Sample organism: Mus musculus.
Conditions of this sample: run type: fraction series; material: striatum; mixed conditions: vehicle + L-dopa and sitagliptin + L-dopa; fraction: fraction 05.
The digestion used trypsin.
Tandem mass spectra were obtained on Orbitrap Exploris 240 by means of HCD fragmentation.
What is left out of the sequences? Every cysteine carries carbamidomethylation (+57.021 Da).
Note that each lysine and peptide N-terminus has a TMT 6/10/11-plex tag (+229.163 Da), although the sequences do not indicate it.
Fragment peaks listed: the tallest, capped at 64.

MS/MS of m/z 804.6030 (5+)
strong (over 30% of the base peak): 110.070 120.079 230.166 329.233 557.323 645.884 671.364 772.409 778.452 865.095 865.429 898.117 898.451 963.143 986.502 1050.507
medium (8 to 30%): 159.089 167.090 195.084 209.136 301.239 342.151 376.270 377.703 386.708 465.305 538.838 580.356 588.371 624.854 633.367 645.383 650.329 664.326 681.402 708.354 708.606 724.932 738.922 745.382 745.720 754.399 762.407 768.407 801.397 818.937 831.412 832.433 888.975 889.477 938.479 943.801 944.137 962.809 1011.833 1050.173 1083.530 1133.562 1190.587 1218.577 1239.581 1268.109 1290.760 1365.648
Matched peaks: 376.270 [y1], 633.367 [y3], 762.407 [y4], 624.854 [y6(2+)], 768.407 [y9(2+)], 832.433 [y10(2+)], 888.975 [y11(2+)], 831.412 [y16(3+)], 865.095 [y17(3+)], 898.117 [y18(3+)], 943.801 [y19(3+)], 962.809 [y20(3+)], 1011.833 [y21(3+)], 1050.173 [y22(3+)], 329.233 [b1], 557.323 [b3], 671.364 [b4], 772.409 [b5], 986.502 [b7], 1133.562 [b8], 1190.587 [b9], 664.326 [b10(2+)], 745.382 [y4-17], 754.399 [b5-18], 301.239 [a1], 167.090 [internal GH-28], 195.084 [internal GH], 342.151 [internal FGH], 110.070 [imm. H], 120.079 [imm. F], 159.089 [imm. W], 230.166 [tag ion], 865.429 [y17(3+)+i], 889.477 [y11(2+)+i], 898.451 [y18(3+)+i], 944.137 [y19(3+)+i], 963.143 [y20(3+)+i]
Ranking:
#1 VPMNTVDFGHVTEEWRDLQSAEKEEQEK, probability 0.99
Error: -14.0 ppm
Backbone bonds with an ion: 18 of 27
Neutral mass: 4017.979 Da
Order taken from the database: P2-M3, E13-D17, S20-E22, K23-E24, Q26-E27